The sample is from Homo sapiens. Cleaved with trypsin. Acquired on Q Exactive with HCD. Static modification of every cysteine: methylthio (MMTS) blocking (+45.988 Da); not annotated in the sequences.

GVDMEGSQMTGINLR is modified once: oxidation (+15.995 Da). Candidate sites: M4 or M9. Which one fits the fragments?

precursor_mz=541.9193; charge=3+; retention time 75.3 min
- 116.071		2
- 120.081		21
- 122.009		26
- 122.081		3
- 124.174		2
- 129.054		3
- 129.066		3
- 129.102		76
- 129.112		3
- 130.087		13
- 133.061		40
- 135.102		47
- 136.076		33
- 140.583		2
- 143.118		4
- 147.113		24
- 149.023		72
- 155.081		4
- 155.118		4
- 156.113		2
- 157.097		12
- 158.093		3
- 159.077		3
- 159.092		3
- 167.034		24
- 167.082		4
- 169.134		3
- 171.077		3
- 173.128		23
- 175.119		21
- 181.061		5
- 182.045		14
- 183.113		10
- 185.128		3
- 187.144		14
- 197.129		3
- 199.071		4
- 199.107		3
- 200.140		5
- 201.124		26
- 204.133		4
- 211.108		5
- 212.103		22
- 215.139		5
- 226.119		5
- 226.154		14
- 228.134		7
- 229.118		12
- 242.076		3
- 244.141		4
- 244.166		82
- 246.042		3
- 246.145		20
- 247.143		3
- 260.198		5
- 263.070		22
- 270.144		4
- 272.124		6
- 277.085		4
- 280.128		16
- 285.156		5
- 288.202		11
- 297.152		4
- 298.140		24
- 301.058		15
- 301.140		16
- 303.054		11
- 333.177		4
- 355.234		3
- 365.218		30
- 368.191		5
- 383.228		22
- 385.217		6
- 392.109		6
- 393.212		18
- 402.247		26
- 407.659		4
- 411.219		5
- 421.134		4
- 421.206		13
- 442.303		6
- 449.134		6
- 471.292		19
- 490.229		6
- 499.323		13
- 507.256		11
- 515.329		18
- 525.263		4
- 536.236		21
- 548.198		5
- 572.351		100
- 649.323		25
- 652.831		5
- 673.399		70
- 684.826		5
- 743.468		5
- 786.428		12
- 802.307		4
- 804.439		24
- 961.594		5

The observation of b5 at 548.198 and y7 at 804.439 is consistent with M4 and inconsistent with M9. M4 bears the modification, and the peptide is GVDM(+15.99)EGSQMTGINLR.

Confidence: secure
Peak labels: 129.102: a2; 129.112: imm(R); 157.097: b2; 158.093: y1-NH3; 175.119: y1; 272.124: b3; 285.156: int(GIN); 288.202: y2; 385.217: y3-NH3; 392.109: int(DM(+15.99)E); 402.247: y3; 449.134: int(DM(+15.99)EG); 515.329: y4; 548.198: b5; 572.351: y5; 673.399: y6; 786.428: y7-H2O; 802.307: b8-H2O; 804.439: y7